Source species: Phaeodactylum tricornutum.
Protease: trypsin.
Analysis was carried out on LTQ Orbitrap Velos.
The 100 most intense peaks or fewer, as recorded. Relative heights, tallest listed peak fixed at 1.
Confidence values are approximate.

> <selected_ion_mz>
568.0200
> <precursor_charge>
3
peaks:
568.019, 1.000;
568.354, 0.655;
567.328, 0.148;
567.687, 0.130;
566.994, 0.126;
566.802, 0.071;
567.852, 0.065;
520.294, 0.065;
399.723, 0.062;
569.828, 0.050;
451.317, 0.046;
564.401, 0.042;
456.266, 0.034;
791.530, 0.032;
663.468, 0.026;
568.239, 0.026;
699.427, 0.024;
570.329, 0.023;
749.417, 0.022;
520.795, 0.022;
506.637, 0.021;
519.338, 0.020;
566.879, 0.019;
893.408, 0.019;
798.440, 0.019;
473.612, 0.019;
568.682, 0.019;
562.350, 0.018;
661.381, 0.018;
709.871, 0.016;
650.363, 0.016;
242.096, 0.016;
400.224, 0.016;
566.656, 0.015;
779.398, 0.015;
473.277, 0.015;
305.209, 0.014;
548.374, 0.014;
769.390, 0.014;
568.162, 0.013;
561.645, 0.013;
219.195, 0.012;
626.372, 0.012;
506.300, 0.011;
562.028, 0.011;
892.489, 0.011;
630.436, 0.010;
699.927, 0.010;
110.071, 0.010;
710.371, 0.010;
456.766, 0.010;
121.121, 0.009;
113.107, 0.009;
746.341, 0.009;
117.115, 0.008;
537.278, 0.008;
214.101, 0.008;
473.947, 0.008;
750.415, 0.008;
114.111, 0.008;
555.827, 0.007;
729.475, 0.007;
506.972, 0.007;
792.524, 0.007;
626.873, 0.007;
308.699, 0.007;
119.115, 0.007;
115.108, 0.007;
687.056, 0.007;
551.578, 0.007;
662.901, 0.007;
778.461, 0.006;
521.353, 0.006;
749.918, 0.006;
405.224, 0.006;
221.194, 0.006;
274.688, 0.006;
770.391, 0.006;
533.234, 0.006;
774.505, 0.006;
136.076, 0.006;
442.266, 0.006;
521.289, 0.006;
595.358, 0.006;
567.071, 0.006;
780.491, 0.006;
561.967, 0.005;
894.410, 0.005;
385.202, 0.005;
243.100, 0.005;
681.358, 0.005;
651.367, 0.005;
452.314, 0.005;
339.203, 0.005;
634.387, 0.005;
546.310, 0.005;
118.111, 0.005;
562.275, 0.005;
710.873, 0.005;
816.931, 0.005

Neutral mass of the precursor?
1701.038 Da, i.e. (m/z − 1.00728) × 3.

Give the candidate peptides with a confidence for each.
[iTRAQ8plex]-NLEHIQVLK[iTRAQ8plex] (confidence 0.99)

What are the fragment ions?
451.317 y1, 564.401 y2, 663.468 y3, 791.530 y4, 661.381 b3, 798.440 b4, 399.723 b4^2, 456.266 b5^2, 520.294 b6^2, 569.828 b7^2, 626.372 b8^2, 774.505 y4-NH3, 568.019 prec^3, 110.071 imm(H), 305.209 intact tag, 113.107 reporter, 114.111 reporter, 115.108 reporter, 117.115 reporter, 118.111 reporter, 119.115 reporter, 121.121 reporter, 400.224 b4^2 13C, 456.766 b5^2 13C, 520.795 b6^2 13C, 568.354 prec^3 13C, 570.329 b7^2 13C, 626.873 b8^2 13C